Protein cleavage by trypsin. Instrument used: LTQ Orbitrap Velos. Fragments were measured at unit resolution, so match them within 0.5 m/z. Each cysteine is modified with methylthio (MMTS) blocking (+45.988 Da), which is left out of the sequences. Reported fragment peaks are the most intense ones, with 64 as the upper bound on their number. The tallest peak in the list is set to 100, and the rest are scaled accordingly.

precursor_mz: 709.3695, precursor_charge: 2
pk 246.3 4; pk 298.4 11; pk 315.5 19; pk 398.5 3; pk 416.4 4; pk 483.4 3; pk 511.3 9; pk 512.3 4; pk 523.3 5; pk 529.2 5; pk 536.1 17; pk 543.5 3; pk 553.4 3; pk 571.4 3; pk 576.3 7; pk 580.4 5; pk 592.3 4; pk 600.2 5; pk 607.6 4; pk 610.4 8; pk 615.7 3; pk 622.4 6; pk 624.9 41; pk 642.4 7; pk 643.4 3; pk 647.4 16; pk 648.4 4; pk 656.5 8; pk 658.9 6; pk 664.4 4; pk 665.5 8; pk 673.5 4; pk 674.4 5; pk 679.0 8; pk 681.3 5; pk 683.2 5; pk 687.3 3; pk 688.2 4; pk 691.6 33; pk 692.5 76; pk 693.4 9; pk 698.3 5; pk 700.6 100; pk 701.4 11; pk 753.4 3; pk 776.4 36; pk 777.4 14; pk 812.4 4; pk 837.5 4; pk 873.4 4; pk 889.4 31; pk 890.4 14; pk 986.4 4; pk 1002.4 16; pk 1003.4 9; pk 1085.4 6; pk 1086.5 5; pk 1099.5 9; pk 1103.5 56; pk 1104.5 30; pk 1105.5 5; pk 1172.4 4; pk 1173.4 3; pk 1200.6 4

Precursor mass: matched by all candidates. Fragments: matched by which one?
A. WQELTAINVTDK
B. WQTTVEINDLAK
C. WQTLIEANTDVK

Choice C, WQTLIEANTDVK.

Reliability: 0.99
Labelled peaks:
246.3  y2
511.3  b4-H2O
529.2  b4
576.3  y5
642.4  b5
643.4  b5 iso1
647.4  y6
648.4  y6 iso1
700.6  precursor-H2O++
753.4  b6-H2O
776.4  y7
777.4  y7 iso1
889.4  y8
890.4  y8 iso1
1002.4  y9
1003.4  y9 iso1
1103.5  y10
1104.5  y10 iso1